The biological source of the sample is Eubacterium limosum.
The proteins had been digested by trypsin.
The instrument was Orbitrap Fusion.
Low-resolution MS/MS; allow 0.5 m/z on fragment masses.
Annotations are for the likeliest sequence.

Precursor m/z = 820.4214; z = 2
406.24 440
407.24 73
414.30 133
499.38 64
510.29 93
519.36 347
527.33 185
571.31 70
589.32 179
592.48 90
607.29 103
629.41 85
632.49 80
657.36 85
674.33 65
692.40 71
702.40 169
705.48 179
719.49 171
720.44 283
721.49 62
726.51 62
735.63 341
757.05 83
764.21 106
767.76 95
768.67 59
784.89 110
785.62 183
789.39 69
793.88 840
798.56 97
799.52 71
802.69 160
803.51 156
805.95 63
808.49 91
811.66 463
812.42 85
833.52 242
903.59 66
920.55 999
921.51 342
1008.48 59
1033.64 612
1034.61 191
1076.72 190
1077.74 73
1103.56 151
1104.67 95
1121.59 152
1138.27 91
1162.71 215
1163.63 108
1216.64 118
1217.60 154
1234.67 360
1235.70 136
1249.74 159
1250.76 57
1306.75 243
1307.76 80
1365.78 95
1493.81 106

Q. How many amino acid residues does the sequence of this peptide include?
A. Residue count: 15.

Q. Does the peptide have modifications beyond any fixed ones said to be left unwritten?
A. No, nothing to report.

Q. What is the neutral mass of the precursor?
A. 1638.828 Da [(m/z − 1.00728) × 2].

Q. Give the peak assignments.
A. 406.24 [y3 +MQK] | 519.36 [y4 +I] | 632.49 [y5 +I] | 719.49 [y6 +S] | 833.52 [y7 +N] | 920.55 [y8 +S] | 1033.64 [y9 +I] | 1162.71 [y10 +E] | 1249.74 [y11 +S] | 1306.75 [y12 +G] | 735.63 [y13 2+ +Y] | 764.21 [y14 2+ +G] | 607.29 [b6] | 720.44 [b7 +I] | 1008.48 [b10 +SNS] | 1121.59 [b11 +I] | 1234.67 [b12 +I] | 1365.78 [b13 +M] | 1493.81 [b14 +Q] | 726.51 [y13-H2O 2+] | 589.32 [b6-H2O] | 702.40 [b7-H2O] | 789.39 [b8-H2O] | 1103.56 [b11-H2O] | 1216.64 [b12-H2O] | 1217.60 [b12-NH3] | 692.40 [a7] | 811.66 [precursor-H2O 2+] | 407.24 [y3 isotope] | 721.49 [b7 isotope] | 1034.61 [y9 isotope] | 1104.67 [b11-H2O isotope] | 1163.63 [y10 isotope] | 1235.70 [b12 isotope] | 1250.76 [y11 isotope] | 1307.76 [y12 isotope]

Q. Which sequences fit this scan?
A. {"IGYGSEISNSIIMQK": 0.99}

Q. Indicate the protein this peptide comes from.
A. Glucose-1-phosphate adenylyltransferase subunit GlgD (glgD, A0AAC9QTD6), residues 314 to 328.

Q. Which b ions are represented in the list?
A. b6, b7, b10, b11, b12, b13 and b14.

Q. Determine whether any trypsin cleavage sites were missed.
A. None.